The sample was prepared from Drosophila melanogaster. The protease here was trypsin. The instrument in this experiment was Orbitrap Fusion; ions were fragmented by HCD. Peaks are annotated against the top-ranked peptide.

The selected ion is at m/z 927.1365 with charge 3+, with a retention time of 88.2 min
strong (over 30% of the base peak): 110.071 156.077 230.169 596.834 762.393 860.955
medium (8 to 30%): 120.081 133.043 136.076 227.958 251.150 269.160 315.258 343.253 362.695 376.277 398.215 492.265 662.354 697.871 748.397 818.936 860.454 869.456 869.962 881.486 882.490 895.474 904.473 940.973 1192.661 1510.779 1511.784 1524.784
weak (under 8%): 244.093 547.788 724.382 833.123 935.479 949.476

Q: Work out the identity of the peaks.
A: 110.071 (imm H); 120.081 (imm F); 133.043 (imm C(cam)); 156.077 (y1); 230.169 (whole tag); 244.093 (internal-NE); 251.150 (y2-18); 269.160 (y2); 492.265 (b2); 596.834 (b6^2+); 662.354 (b7^2+); 697.871 (b8^2+); 762.393 (b9^2+); 818.936 (b10^2+); 860.454 (b11-18^2+); 860.955 (b11-17^2+); 869.456 (b11^2+); 949.476 (b12^2+); 1192.661 (b6)

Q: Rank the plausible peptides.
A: (+229.16)-FDK(+229.16)VEDMAELTC(+57.02)LNEASVLH
Confidence in the match: 0.99

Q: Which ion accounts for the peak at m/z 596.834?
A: The annotation at m/z 596.834 is b6^2+, which stands for the first 6 residues (FDKVED), charge 2+.